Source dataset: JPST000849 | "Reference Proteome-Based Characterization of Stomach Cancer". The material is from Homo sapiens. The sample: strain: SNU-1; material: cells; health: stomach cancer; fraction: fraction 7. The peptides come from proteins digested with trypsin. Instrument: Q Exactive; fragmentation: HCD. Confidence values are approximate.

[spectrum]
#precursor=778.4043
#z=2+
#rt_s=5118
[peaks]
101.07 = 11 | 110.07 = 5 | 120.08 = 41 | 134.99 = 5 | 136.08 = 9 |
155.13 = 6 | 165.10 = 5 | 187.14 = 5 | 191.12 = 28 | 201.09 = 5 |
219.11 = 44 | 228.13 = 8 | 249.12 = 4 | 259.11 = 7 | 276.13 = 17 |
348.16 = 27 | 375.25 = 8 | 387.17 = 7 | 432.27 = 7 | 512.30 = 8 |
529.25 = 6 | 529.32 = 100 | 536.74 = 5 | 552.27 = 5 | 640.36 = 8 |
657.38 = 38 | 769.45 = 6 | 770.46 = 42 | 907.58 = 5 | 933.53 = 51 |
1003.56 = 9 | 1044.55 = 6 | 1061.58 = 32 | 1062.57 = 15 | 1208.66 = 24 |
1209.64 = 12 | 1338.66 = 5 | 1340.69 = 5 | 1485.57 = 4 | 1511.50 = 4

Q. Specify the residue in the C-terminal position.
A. Arginine, i.e. R.

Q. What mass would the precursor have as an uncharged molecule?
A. It comes to 1554.794 Da, via (m/z − 1.00728) × 2.

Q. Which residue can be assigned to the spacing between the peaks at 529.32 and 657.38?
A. Gap: 128.06 | Match: glutamine (Q) | Residue mass: 128.06

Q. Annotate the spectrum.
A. y(3) +PPR[Label:13C(6)] at 375.25 | y(4) +G at 432.27 | y(5) +P at 529.32 | y(6) +Q at 657.38 | y(7) +L at 770.46 | y(8) +Y at 933.53 | y(9) +Q at 1061.58 | y(10) +F at 1208.66 | b(2) +FA at 219.11 | b(3) +E at 348.16 | y(6)-NH3 at 640.36 | y(9)-NH3 at 1044.55 | a(2) at 191.12 | int(AE) at 201.09 | int(FQ) at 276.13 | Q immonium at 101.07 | F immonium at 120.08 | Y immonium at 136.08

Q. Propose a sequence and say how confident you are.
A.
* FAEFQYLQPGPPR[Label:13C(6)] (confidence 0.99)